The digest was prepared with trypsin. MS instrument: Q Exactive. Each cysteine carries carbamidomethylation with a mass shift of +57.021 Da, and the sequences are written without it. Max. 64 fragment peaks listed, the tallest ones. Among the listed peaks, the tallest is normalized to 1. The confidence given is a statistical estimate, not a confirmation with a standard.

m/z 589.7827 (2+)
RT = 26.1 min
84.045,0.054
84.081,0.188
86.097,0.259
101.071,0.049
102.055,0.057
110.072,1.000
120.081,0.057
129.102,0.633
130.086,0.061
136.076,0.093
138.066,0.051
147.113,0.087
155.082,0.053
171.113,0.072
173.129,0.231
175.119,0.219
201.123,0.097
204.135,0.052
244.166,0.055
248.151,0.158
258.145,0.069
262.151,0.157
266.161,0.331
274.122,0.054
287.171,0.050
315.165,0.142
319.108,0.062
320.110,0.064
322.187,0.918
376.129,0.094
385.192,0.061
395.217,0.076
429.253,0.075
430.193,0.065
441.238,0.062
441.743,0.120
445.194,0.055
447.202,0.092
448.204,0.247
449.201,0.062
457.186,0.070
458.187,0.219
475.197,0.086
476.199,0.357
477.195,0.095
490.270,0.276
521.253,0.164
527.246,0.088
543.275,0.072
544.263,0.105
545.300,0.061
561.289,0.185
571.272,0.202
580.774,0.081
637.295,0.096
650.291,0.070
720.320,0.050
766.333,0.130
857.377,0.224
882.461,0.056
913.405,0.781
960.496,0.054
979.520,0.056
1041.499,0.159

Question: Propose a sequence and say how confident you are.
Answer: HKFEEADFR
How sure: 99%

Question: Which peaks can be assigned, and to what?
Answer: immonium E-H2O at 84.045, immonium K-NH3 at 84.081, immonium E at 102.055, immonium H at 110.072, immonium F at 120.081, y1 at 175.119, b2-H2O at 248.151, b2 at 266.161, y2 at 322.187, b3-H2O at 395.217, y7-H2O^2 at 448.204, internal FEEA at 477.195, y8^2 at 521.253, precursor-H2O^2 at 580.774, y5 at 637.295, y6 at 766.333, b7 at 857.377, y7 at 913.405, y8 at 1041.499

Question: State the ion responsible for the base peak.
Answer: What appears at m/z 110.072 is immonium H, namely the immonium ion of histidine.

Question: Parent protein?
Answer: Methionine synthase (metH, A0A9W6GR65, Methylocystis echinoides), residues 37 to 45 (shared; other genes: 1).

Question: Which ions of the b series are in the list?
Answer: b2 and b7.

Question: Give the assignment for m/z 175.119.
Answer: Ion: y1. m/z: 175.119. Corresponds to the last residue (R), charge 1+.